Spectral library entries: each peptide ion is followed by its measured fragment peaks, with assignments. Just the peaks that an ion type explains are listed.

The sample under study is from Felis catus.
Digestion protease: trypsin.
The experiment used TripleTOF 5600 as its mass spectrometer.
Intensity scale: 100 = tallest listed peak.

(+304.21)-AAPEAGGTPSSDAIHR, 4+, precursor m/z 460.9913
110.070	12	imm H
159.079	8	GT internal
175.117	28	y1
186.089	5	AGG internal
227.103	24	PE internal
295.153	5	y2-NH3
298.140	13	APE internal
312.179	18	y2
348.251	8	a1
376.249	100	b1
419.292	13	a2
447.289	64	b2
496.300	33	y4
611.339	11	y5
673.390	9	b4
680.350	8	y6-H2O
698.367	20	y6
785.399	23	y7
864.454	9	y8-H2O
882.453	9	y8
Probability: 99%

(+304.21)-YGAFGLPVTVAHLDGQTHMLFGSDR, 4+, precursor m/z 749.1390
110.070	45	imm H
136.074	8	imm Y
169.133	25	PV-CO internal
175.117	27	y1
181.106	8	AH-CO internal
197.127	18	PV internal
209.102	17	AH internal
251.149	16	HL internal
298.178	21	PVT internal
370.154	7	THM internal
434.193	12	y4
440.286	8	a1
468.271	33	b1
525.301	17	b2
568.342	16	a3
581.276	19	y5
596.333	75	b3
694.354	54	y6
715.406	11	a4
743.403	16	b4
800.418	100	b5
807.375	14	y14++
825.388	34	y7
885.513	13	a6
913.502	42	b6
962.450	14	y8
1063.503	8	y9
1248.567	22	y11
1363.609	14	y12
1476.681	16	y13
1884.906	8	y17
Probability: 99%

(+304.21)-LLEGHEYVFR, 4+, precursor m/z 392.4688
110.071	100	imm H
136.075	17	imm Y
158.095	17	y1-NH3
175.119	39	y1
305.165	35	y2-NH3
305.211	15	tag ion
306.120	18	EGH-H2O internal
322.183	18	y2
324.129	45	EGH internal
390.302	9	a1
404.235	9	y3-NH3
418.292	22	b1
421.257	15	y3
425.718	9	y6++
584.323	70	y4
713.365	55	y5
907.445	18	y7
Probability: 99%